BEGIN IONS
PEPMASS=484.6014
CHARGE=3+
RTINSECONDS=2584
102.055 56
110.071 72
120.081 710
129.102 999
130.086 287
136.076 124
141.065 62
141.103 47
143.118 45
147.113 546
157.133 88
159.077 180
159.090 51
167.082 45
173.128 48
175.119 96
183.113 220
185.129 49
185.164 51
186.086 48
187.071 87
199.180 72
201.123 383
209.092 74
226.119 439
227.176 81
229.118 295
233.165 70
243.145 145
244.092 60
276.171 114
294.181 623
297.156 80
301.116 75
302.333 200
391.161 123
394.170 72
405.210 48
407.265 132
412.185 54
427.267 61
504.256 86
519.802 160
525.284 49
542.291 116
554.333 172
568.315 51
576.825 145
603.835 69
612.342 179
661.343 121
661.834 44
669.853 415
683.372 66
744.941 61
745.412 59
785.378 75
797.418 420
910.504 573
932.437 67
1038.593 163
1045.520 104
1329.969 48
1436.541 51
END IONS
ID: IDANKINEFLFK
Est. probability: 99%
Mods: none; Molecular formula: C68H106N16O19; Mass error: +0.2 ppm; Intensity explained: 74%; Backbone bonds with an ion: 11 of 11; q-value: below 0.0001; Protein: Pyruvate, phosphate dikinase (QR46_0698, A0A132NZX6); Precursor neutral mass: 1450.782 Da; Order not fixed by the main ion series: none
Ion assignments: 147.113 y_1; 294.181 y_2; 407.265 y_3; 554.333 y_4; 683.372 y_5; 797.418 y_6; 910.504 y_7; 1038.593 y_8; 519.802 y_8++; 576.825 y_9++; 612.342 y_10++; 669.853 y_11++; 229.118 b_2; 542.291 b_5; 1045.520 b_9; 129.102 y_1-H2O; 130.086 y_1-NH3; 276.171 y_2-H2O; 568.315 y_9-NH3++; 603.835 y_10-NH3++; 661.343 y_11-NH3++; 201.123 a_2; 159.077 internal DA-CO; 186.086 internal AN; 187.071 internal DA; 243.145 internal NK; 244.092 internal NE; 301.116 internal DAN; 391.161 internal NEF; 427.267 internal ANKI; 102.055 Imm-E; 120.081 Imm-F

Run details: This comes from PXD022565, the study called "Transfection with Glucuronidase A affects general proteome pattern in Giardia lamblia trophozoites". This one is from Giardia duodenalis assemblage B. Trophozoite pellets lysed in 8 M urea, reduced, alkylated, acetone precipitated, trypsin digested; 500 ng injected in triplicate on EASY-nLC 1000 C18 60 min gradient, Q Exactive HF, top-15 data-dependent acquisition. Sample details: strain: WBC6; material: trophozoites; genotype: wild type (untransfected); medium: modified TYI-S-33. Enzyme: trypsin. Fragmentation: HCD; instrument: Q Exactive HF.